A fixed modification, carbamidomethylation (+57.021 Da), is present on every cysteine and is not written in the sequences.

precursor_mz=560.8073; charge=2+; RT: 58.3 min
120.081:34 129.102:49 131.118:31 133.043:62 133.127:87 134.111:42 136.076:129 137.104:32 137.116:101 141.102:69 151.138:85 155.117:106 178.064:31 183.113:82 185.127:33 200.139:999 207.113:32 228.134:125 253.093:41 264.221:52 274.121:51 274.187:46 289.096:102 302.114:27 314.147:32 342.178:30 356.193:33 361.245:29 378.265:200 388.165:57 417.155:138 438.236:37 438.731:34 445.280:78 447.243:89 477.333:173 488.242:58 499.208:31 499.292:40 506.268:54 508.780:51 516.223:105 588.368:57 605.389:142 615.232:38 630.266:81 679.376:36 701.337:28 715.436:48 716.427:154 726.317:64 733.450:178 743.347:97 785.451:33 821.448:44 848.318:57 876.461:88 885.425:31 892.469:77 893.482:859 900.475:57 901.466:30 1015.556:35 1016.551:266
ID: NICQQVNIK(+4)
Confidence: near certain
Not ruled out: none in contention
Modifications: a SILAC label on K9
Error: -0.7 ppm
Intensity explained: 66%
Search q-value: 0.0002
Ions assigned: y1 = 151.14 | y2 = 264.22 | y3 = 378.27 | y4 = 477.33 | y5 = 605.39 | y6 = 733.45 | y7 = 893.48 | y7(2+) = 447.24 | b2 = 228.13 | b3 = 388.17 | b4 = 516.22 | b6 = 743.35 | y1-H2O = 133.13 | y1-NH3 = 134.11 | y5-NH3 = 588.37 | y6-NH3 = 716.43 | y7-NH3 = 876.46 | y7-NH3(2+) = 438.73 | b6-NH3 = 726.32 | a2 = 200.14 | internal IC = 274.12 | internal CQ = 289.10 | internal QVN = 342.18 | internal QQV = 356.19 | internal CQQ = 417.16 | immonium C(cam) = 133.04

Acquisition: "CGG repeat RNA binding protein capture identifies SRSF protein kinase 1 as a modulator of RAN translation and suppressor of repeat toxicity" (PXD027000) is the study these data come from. Sampled organism(s): Homo sapiens. Conditions of this sample: strain: HEK293T; material: cells; extract: FLAG pull-down of PP7-tagged RNA. Enzymatic digestion was performed using trypsin. Acquired on Orbitrap Fusion with HCD.